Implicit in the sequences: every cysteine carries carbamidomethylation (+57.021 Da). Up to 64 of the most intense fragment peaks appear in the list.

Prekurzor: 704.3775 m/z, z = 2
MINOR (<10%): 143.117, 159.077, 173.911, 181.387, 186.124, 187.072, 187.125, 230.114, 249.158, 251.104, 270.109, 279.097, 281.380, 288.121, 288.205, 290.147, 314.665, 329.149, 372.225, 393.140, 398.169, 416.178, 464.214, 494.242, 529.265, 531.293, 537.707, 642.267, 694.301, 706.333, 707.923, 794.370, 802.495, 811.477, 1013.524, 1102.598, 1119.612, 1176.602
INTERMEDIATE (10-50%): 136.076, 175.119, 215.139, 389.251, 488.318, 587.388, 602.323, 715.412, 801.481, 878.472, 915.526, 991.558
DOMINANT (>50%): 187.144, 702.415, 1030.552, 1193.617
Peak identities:
175.119  y1
288.205  y2
389.251  y3
488.318  y4
587.388  y5
702.415  y6
801.481  y7
915.526  y8
1030.552  y9
1193.617  y10
215.139  b2
372.225  y3-NH3
1013.524  y9-NH3
187.144  a2
251.104  int. YD-CO
279.097  int. YD
393.140  int. YDN
136.076  Imm-Y
Rank 1: TLYDNVDVVTIR, 99%
Modified residues: none
Calculated mass: 1406.7405 Da
Error: -0.1 ppm
Share of listed intensity explained: 74%

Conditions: The study covers Spodoptera frugiperda and Trichoplusia ni. The sample: strain: High Five; material: cells; extract: tryptic peptides, high pH reversed-phase prefractionated; method: MaxQuant Andromeda peak list, HCD FTMS. The protein sample was treated with trypsin for digestion. These are deconvoluted peaks, so an ion of higher charge, the precursor included, can appear at its 1+ m/z.